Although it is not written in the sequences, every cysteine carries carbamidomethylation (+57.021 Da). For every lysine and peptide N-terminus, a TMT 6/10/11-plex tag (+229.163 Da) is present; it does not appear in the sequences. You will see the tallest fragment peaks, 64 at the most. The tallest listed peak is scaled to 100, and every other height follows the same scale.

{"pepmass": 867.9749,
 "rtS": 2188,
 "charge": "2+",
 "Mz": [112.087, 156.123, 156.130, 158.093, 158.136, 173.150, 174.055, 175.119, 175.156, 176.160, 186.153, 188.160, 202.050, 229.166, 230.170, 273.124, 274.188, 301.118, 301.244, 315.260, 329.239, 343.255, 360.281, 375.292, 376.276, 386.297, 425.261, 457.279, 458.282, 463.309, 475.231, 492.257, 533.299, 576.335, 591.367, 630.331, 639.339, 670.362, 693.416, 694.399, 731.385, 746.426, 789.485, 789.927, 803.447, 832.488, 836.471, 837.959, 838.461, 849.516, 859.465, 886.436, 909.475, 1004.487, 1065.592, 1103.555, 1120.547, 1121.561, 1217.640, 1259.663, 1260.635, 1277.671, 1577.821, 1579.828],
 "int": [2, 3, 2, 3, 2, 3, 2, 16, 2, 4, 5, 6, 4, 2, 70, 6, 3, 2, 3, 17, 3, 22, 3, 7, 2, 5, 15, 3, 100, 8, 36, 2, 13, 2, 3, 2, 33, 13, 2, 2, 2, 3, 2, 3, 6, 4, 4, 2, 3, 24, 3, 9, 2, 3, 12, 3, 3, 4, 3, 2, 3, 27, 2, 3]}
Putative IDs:
#1 LDPDTDKW(diox)VR 90%
Elemental formula: C71[13C]8H125N17[15N]2O24
Monoisotopic mass: 1733.9354 Da
Intensity explained: 75%
Backbone bonds with an ion: 7 of 9
Neutral mass: 1733.935 Da
Order not shown by the fragments: P3-D4, T5-D6
Peaks accounted for:
b2	458.282
intact tag	230.170
y3-NH3	475.231
y8 2+	639.339
y8	1277.671
y4	849.516
b1	343.255
a1	315.260
y1	175.119
y6 2+	533.299
b4	670.362
y6	1065.592
b6	886.436
y4-NH3	832.488
y8-NH3	1260.635
precursor-NH3 2+	859.465
y2	274.188
y1-NH3	158.093
int. PDTDKW(diox)	1004.487
y8-H2O	1259.663
b8 2+	731.385
int. KW(diox)	576.335
imm(R-NH3)	112.087
y3	492.257
y8-H2O 2+	630.331

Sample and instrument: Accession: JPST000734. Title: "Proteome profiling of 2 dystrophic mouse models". The biological source of the sample is Mus musculus. Recorded for this sample: strain: C57BL/6 background; material: tibialis anterior muscle; health: mixed: healthy and Duchenne muscular dystrophy models; multiplexed genotypes: wild type, mdx, mdx52 (3 mice each); fraction: IEF fraction 40. Digest: trypsin. Acquisition: HCD on Q Exactive.